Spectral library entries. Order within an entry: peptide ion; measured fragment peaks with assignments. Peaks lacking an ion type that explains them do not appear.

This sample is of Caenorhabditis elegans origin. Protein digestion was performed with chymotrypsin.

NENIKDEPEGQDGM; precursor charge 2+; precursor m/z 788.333
150.059 : 33 [y1]
173.056 : 5 [internal DG]
186.088 : 21 [internal GQ]
200.140 : 11 [internal NI-CO]
207.080 : 22 [y2]
216.098 : 35 [a2]
226.083 : 28 [b2-H2O]
228.135 : 5 [internal NI]
244.093 : 100 [b2]
301.115 : 16 [internal GQD]
304.097 : 9 [y3-H2O]
340.126 : 9 [b3-H2O]
341.110 : 26 [b3-NH3]
355.162 : 6 [internal KDE-H2O]
358.137 : 68 [b3]
373.173 : 11 [internal KDE]
412.184 : 34 [internal PEGQ]
432.156 : 9 [y4-H2O]
443.226 : 11 [a4]
471.221 : 19 [b4]
471.258 : 7 [internal NIKD]
489.177 : 7 [y5-H2O]
507.188 : 8 [y5]
527.211 : 34 [internal PEGQD]
582.289 : 6 [b5-NH3]
584.234 : 5 [internal PEGQDG]
696.334 : 8 [b6-H2O]
714.343 : 21 [b6]
715.274 : 12 [y7-H2O]
733.284 : 46 [y7]
815.392 : 8 [a7]
843.387 : 38 [b7]
1069.480 : 11 [b9]
1087.438 : 7 [y10-H2O]
1105.448 : 21 [y10]
1126.501 : 13 [b10]
1218.535 : 5 [y11]
1332.572 : 6 [y12]
Estimated confidence: 0.99

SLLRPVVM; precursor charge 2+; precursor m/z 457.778
104.053 : 18 [imm. M]
112.087 : 4 [imm. R-NH3]
150.058 : 52 [y1]
173.129 : 100 [a2]
201.124 : 24 [b2]
235.658 : 4 [b4²⁺]
249.126 : 19 [y2]
284.184 : 9 [b5²⁺]
296.198 : 4 [b3-H2O]
442.313 : 4 [a4]
445.248 : 6 [y4]
452.298 : 3 [b4-H2O]
453.281 : 3 [b4-NH3]
466.314 : 8 [internal LRPV]
470.309 : 32 [b4]
567.363 : 8 [b5]
601.350 : 11 [y5]
638.435 : 89 [a6]
666.431 : 78 [b6]
714.434 : 70 [y6]
737.503 : 68 [a7]
765.498 : 22 [b7]
827.518 : 2 [y7]
Estimated confidence: 0.99

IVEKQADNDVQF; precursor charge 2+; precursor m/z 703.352
166.086 : 25 [y1]
185.165 : 72 [a2]
213.160 : 39 [b2]
276.135 : 100 [y2-H2O]
294.145 : 23 [y2]
315.131 : 6 [internal QAD]
329.147 : 5 [internal NDV]
342.202 : 6 [b3]
345.103 : 6 [internal DND]
357.213 : 7 [internal VEK]
386.203 : 7 [internal EKQ]
416.142 : 5 [internal ADND]
443.226 : 5 [internal KQAD]
470.299 : 7 [b4]
507.251 : 11 [b9²⁺]
580.348 : 10 [b5-H2O]
598.357 : 15 [b5]
669.395 : 13 [b6]
784.420 : 15 [b7]
898.467 : 6 [b8]
995.478 : 8 [b9-H2O]
996.466 : 16 [b9-NH3]
1013.493 : 70 [b9]
1095.538 : 8 [b10-NH3]
1112.561 : 10 [b10]
Estimated confidence: 0.99

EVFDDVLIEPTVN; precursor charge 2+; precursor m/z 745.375
133.061 : 69 [y1]
201.123 : 100 [a2]
215.103 : 25 [y2-NH3]
229.119 : 46 [b2]
232.129 : 46 [y2]
326.243 : 13 [internal VLI]
328.187 : 31 [internal DVL]
330.130 : 38 [internal DDV]
358.178 : 15 [b3-H2O]
378.130 : 84 [internal FDD]
412.221 : 12 [y4-H2O]
413.205 : 35 [y4-NH3]
430.231 : 87 [y4]
443.215 : 41 [internal DDVL]
477.198 : 47 [internal VFDD]
491.213 : 13 [b4]
559.274 : 14 [y5]
588.231 : 54 [b5-H2O]
606.242 : 47 [b5]
677.312 : 18 [a6]
687.299 : 28 [b6-H2O]
705.309 : 67 [b6]
736.365 : 20 [p-H2O²⁺]
790.398 : 14 [a7]
800.383 : 22 [b7-H2O]
818.395 : 46 [b7]
Estimated confidence: 0.99

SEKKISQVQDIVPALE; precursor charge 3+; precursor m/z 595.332
148.061 : 71 [y1]
157.134 : 2 [internal AL-CO]
169.097 : 42 [internal PA]
169.134 : 2 [internal VP-CO]
183.113 : 2 [internal IS-H2O]
185.129 : 4 [internal AL]
189.087 : 11 [a2]
197.129 : 6 [internal VP]
201.124 : 9 [internal IS]
216.098 : 16 [internal SQ]
228.135 : 9 [b4-H2O²⁺]
243.134 : 4 [y2-H2O]
244.093 : 13 [internal QD]
261.145 : 49 [y2]
268.166 : 5 [internal VPA]
282.182 : 20 [internal PAL]
315.166 : 5 [internal SQV]
328.187 : 3 [internal DIV]
332.182 : 2 [y3]
343.162 : 10 [internal VQD]
357.177 : 10 [internal QDI]
428.251 : 6 [internal ISQV]
429.235 : 27 [y4]
455.263 : 2 [b4-H2O]
456.246 : 7 [b4-NH3]
471.220 : 2 [internal QVQD]
473.273 : 9 [b4]
586.356 : 12 [b5]
673.389 : 5 [b6]
784.424 : 4 [b7-NH3]
801.445 : 6 [b7]
872.520 : 7 [a8]
900.514 : 20 [b8]
1028.575 : 9 [b9]
1125.592 : 7 [b10-H2O]
1143.602 : 100 [b10]
1228.691 : 24 [a11]
1238.676 : 6 [b11-H2O]
1256.684 : 47 [b11]
1327.759 : 10 [a12]
1337.737 : 7 [b12-H2O]
1355.752 : 34 [b12]
1523.841 : 5 [b14]
Estimated confidence: 0.99